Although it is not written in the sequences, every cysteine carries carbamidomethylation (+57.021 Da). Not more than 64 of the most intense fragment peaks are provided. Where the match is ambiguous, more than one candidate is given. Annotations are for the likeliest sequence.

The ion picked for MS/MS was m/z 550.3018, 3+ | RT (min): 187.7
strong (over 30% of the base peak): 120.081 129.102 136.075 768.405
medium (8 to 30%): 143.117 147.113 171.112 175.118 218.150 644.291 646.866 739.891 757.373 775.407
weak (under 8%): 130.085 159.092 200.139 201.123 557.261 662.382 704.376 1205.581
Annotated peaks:
147.113  y1
218.150  y2
646.866  y11++
704.376  y12++
739.891  y13++
768.405  y14++
171.112  b2
1205.581  b11
129.102  y1-H2O
130.085  y1-NH3
200.139  y2-H2O
201.123  y2-NH3
143.117  a2
120.081  immonium F
Proposed sequence: IGADSDRLFTELLAK
Certainty: near certain, 99%
Modified residues: none
Chemical formula: C73H121N19O24
Calculated mass: 1647.8832 Da
Share of listed intensity explained: 70%
Bond coverage: 7 of 14
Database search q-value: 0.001
Organism: Pseudomonas putida

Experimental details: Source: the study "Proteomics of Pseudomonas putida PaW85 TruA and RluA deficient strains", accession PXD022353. This sample is of Pseudomonas putida KT2440 origin. The sample: strain: PaW85 (KT2440 isogenic); material: whole cells; genotype: truA deletion; medium: M9 glucose + casamino acids; time: mid-log phase. Cleaved with trypsin. MS/MS acquired on LTQ Orbitrap XL.